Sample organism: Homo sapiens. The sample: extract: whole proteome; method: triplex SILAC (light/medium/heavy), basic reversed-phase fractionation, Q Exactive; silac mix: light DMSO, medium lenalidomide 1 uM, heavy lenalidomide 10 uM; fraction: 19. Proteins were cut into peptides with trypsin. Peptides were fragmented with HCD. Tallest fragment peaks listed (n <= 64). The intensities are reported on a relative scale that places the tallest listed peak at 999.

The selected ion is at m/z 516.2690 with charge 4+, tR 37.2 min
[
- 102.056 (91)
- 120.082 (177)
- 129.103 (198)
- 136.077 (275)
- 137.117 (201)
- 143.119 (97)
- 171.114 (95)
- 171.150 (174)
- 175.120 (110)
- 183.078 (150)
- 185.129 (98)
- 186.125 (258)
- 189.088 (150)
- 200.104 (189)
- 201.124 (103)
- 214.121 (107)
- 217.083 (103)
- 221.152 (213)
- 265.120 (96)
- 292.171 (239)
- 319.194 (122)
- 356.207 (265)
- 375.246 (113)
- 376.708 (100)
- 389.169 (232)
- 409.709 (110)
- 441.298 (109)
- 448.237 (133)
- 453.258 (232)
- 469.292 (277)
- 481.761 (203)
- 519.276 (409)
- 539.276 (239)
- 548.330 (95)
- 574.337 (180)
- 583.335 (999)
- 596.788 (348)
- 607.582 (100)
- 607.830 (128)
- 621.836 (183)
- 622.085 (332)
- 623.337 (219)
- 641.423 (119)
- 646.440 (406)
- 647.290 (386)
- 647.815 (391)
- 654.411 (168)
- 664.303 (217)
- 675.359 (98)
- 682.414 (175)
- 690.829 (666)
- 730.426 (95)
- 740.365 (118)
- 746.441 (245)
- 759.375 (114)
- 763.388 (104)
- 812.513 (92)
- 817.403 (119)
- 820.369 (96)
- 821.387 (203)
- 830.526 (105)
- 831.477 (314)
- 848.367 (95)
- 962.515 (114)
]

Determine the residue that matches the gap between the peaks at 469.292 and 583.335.
The residue matching the gap of 114.043 is asparagine (N), residue mass 114.043.

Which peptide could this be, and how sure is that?
- ARQINVSTDDSEVKAC(cam)LR [99%]

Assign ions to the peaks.
102.056  imm. E
175.120  y1
292.171  b5++
356.207  b3
376.708  b7-NH3++
441.298  a4
448.237  y3
469.292  b4
481.761  y8++
519.276  y4
539.276  y9++
583.335  b5
596.788  y10++
690.829  y12++
740.365  y13++
746.441  y6
763.388  b14-H2O++
962.515  y8

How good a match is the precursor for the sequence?
The calculated value is m/z 516.2641, and the resulting error is +9.5 ppm.

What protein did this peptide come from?
U4/U6 small nuclear ribonucleoprotein Prp4 (PRPF4, O43172), residues 96 to 113.

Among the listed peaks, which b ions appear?
b3, b4 and b5.